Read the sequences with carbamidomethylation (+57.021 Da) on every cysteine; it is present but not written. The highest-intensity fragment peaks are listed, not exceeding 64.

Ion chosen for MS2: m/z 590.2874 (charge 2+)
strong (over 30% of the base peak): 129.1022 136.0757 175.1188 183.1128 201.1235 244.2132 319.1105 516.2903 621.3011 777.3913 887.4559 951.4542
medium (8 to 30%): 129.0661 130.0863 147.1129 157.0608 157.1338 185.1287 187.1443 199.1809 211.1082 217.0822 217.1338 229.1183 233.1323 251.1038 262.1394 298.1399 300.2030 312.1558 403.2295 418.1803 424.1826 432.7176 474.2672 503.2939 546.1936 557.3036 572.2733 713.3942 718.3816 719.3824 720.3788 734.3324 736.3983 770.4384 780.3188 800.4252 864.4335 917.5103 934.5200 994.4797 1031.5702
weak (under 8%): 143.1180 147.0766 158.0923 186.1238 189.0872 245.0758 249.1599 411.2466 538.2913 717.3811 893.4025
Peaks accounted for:
175.1188	y1
403.2295	y3
474.2672	y4
621.3011	y5
777.3913	y7
432.7176	y8++
951.4542	y9
229.1183	b2
158.0923	y1-NH3
557.3036	y5-CH4SO
713.3942	y7-CH4SO
800.4252	y8-CH4SO
887.4559	y9-CH4SO
211.1082	b2-H2O
298.1399	b3-H2O
201.1235	a2
Putative IDs:
#1 EVSSGVM[Oxidation]ALDR (99%)
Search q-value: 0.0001
Protein: LIM zinc finger domain containing protein (EHI_158150, C4M2D4)
Residues: 220-230
Protein's organism: Entamoeba histolytica
Observed mass: 1178.560 Da
Order not shown by the fragments: E1-V2, G5-V6, L9-D10

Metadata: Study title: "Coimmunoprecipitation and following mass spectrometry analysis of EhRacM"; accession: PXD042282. Origin (species): Entamoeba histolytica HM-1:IMSS. The sample: strain: HM-1:IMSS; material: trophozoites; genotype: HA-EhRacM overexpression; treatment: DSP crosslinking; medium: BIS medium; extract: anti-HA co-immunoprecipitation eluate. Digestion: trypsin. Recorded on Orbitrap Fusion Lumos.